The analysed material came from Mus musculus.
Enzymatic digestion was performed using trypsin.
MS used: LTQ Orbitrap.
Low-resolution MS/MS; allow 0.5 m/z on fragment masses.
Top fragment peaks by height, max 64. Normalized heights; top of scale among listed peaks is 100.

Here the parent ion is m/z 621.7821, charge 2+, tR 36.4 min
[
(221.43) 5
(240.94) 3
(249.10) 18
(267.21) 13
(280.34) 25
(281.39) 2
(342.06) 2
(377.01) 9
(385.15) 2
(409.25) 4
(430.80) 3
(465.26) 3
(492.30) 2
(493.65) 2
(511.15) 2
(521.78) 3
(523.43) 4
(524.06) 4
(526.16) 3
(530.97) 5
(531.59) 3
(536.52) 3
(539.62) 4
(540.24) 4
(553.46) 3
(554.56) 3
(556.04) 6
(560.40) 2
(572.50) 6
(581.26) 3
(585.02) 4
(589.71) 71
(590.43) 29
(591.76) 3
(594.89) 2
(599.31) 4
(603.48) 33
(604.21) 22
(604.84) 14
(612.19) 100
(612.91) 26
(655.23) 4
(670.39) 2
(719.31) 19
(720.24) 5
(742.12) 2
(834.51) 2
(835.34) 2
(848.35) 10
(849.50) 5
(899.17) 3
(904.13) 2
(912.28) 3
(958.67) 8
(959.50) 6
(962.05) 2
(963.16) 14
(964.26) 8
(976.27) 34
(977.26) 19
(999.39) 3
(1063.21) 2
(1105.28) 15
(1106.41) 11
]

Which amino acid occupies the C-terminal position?
R, arginine.

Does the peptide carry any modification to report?
Yes, it has oxidation on M6 and a heavy SILAC label on R9.

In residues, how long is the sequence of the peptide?
A total of 9 residues.

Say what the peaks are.
249.10 b2-H2O; 267.21 b2; 280.34 y2; 377.01 b3-H2O; 409.25 y3; 524.06 b4; 556.04 y4; 612.91 parent-H2O 2+; 719.31 y5; 720.24 y5 isotope; 848.35 y6; 849.50 y6 isotope; 963.16 b7; 964.26 b7 isotope; 976.27 y7; 977.26 y7 isotope; 1105.28 y8; 1106.41 y8 isotope

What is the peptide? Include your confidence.
HEQEYM(+15.99)EVR(+6.02) (99%)

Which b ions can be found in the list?
b2, b4 and b7.

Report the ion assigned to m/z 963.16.
At m/z 963.16 the ion is b7, which denotes the first 7 residues (HEQEYME), charge 1+.